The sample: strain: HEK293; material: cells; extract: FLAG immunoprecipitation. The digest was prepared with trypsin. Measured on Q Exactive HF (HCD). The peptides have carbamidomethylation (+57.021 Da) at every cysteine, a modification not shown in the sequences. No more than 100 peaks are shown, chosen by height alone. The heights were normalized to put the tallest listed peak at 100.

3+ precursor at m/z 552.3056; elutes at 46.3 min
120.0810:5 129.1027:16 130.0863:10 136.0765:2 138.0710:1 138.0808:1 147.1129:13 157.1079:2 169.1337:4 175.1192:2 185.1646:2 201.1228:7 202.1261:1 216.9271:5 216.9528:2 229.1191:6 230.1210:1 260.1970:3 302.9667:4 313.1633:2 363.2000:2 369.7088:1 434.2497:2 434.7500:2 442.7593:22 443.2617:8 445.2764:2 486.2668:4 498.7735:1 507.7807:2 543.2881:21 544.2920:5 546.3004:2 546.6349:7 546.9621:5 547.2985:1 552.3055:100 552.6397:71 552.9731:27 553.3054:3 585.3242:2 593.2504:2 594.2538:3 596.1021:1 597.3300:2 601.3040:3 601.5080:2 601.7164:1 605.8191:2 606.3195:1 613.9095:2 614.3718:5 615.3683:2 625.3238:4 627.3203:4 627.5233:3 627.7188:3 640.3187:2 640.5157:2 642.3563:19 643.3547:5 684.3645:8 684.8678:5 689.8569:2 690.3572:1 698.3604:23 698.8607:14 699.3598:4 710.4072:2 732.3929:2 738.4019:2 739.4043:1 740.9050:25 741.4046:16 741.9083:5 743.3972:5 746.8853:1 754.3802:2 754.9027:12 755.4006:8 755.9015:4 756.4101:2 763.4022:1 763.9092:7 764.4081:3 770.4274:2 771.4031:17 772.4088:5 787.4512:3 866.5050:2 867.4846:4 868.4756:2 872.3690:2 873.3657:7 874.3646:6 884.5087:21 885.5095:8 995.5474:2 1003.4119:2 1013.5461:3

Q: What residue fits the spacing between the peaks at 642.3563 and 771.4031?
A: Gap 129.0468: glutamate (E), residue mass 129.0426.

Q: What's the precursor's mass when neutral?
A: Mass (neutral) 1653.895 Da, computed as (m/z − 1.00728) × 3.

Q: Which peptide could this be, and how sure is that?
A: RLSEGVEPWRGQLK
Confidence: 0.99

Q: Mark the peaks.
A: 129.1027 y1-H2O | 130.0863 y1-NH3 | 147.1129 y1 | 201.1228 LS internal | 202.1261 LS internal 13C | 229.1191 VE internal | 230.1210 VE internal 13C | 260.1970 y2 | 434.2497 y7-NH3(2+) | 434.7500 y7-NH3(2+) 13C | 442.7593 y7(2+) | 443.2617 y7(2+) 13C | 445.2764 y4 | 486.2668 b4 | 543.2881 b5 | 544.2920 b5 13C | 546.3004 p-H2O(3+) | 546.6349 p-NH3(3+) | 552.3055 p(3+) | 552.6397 p(3+) 13C | 552.9731 p(3+) 13C2 | 553.3054 p(3+) 13C3 | 585.3242 y10(2+) | 605.8191 b10(2+) | 606.3195 b10(2+) 13C | 625.3238 b6-NH3 | 642.3563 b6 | 643.3547 b6 13C | 698.3604 b12(2+) | 698.8607 b12(2+) 13C | 699.3598 b12(2+) 13C2 | 738.4019 PWRGQL internal | 739.4043 PWRGQL internal 13C | 740.9050 y13-H2O(2+) | 741.4046 y13-H2O(2+) 13C | 741.9083 y13-H2O(2+) 13C2 | 754.9027 b13(2+) | 755.4006 b13(2+) 13C | 755.9015 b13(2+) 13C2 | 756.4101 b13(2+) 13C3 | 770.4274 y6-NH3 | 771.4031 b7 | 772.4088 b7 13C | 787.4512 y6 | 867.4846 y7-NH3 | 884.5087 y7 | 885.5095 y7 13C | 995.5474 y8-H2O | 1013.5461 y8